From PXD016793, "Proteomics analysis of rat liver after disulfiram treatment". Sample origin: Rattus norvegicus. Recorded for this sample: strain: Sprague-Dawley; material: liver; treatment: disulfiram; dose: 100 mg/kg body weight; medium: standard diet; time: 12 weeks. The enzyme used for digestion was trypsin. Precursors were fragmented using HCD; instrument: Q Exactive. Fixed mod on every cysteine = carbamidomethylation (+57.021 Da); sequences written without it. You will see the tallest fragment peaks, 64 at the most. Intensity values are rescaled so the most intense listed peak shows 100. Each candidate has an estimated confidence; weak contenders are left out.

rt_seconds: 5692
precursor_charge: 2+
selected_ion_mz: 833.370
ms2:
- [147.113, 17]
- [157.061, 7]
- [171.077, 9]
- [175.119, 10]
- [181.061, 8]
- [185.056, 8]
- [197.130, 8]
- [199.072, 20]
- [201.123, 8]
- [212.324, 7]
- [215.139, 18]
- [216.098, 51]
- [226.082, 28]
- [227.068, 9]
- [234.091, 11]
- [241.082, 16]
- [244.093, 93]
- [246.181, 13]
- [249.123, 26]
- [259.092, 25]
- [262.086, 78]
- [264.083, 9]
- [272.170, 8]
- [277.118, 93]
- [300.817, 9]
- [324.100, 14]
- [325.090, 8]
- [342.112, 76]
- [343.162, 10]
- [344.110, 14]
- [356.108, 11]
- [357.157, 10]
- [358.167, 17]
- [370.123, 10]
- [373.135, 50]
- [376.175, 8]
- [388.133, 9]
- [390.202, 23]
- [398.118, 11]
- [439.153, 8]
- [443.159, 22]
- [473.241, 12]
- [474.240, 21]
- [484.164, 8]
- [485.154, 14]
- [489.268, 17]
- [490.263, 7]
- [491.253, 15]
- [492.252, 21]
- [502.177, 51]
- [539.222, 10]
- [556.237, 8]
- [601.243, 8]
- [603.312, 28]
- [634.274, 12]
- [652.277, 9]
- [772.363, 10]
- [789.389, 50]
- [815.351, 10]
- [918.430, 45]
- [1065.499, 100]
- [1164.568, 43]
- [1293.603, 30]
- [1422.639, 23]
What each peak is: 147.113 y(1) +K, 246.181 y(2) +V, 489.268 y(4) +NE, 603.312 y(5) +N, 789.389 y(6) +W, 918.430 y(7) +E, 1065.499 y(8) +F, 1164.568 y(9) +V, 1293.603 y(10) +E, 1422.639 y(11) +E, 244.093 b(2) +NE, 373.135 b(3) +E, 502.177 b(4) +E, 601.243 b(5) +V, 772.363 y(6)-NH3, 226.082 b(2)-H2O, 227.068 b(2)-NH3, 356.108 b(3)-NH3, 484.164 b(4)-H2O, 485.154 b(4)-NH3, 216.098 a(2), 241.082 EE-H2O internal, 249.123 FE-CO internal, 259.092 EE internal, 277.118 FE internal, 343.162 NEV internal, 370.123 EEE-H2O internal, 388.133 EEE internal
Peptide matches: {"NEEEVFEWNNEVK": "90%"}
Bonds covered: 10 of 12; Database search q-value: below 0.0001; From protein: Alpha-aminoadipic semialdehyde dehydrogenase (Aldh7a1, Q64057); Protein positions: 440-452; Taxon: Rattus norvegicus; Stretches of unproven order: N1-E2, N10-E11